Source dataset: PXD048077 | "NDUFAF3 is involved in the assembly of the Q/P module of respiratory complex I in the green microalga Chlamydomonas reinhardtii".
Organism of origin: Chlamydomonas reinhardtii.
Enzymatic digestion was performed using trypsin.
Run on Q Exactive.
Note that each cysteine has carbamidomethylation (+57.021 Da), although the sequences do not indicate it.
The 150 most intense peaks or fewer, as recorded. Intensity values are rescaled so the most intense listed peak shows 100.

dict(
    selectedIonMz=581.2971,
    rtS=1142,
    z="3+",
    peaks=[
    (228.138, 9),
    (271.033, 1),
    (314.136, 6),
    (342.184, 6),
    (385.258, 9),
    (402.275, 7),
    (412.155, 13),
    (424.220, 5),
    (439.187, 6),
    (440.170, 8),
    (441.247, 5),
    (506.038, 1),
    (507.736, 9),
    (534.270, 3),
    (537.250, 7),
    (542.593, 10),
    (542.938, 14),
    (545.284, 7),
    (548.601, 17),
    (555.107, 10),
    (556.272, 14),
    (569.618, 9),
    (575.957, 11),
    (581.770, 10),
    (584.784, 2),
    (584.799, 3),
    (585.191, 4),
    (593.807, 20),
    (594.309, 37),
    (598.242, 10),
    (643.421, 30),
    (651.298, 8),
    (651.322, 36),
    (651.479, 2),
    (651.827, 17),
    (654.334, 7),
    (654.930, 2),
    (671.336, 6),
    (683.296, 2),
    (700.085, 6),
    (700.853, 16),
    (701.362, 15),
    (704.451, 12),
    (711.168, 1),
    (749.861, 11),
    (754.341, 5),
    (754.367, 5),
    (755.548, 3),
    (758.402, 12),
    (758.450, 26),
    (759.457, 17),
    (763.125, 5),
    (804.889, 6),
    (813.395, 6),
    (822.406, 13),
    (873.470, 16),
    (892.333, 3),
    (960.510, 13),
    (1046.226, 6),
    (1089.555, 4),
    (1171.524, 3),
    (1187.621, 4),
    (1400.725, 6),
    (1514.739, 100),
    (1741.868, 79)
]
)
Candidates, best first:
#1 VQNVDPESDDGLAVKR	99%
Mods: none; Precursor mass error: +3.0 ppm; Matched intensity: 59%; Backbone bonds with an ion: 10 of 15; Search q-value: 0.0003; Source protein: Mitochondrial NADH:ubiquinone oxidoreductase 19 kDa subunit (CHLRE_02g100200v5, Q6QAY1); Protein positions: 115-130; Measured neutral mass: 1740.869 Da; Order not shown by the fragments: V1-Q2, G11-A13, V14-R16
Identified fragments: b2 228.138; int. PES 314.136; b3 342.184; y3-NH3 385.258; y3 402.275; b4-NH3 424.220; b4 441.247; y10++ 545.284; b5 556.272; y11-H2O++ 584.799; y11++ 593.807; y6 643.421; y12++ 651.322; y12++ isotope 651.827; y13++ 700.853; y7 758.450; y7 isotope 759.457; y15-NH3++ 813.395; y8 873.470; y9 960.510; y10 1089.555; y13 1400.725; y14 1514.739; prec 1741.868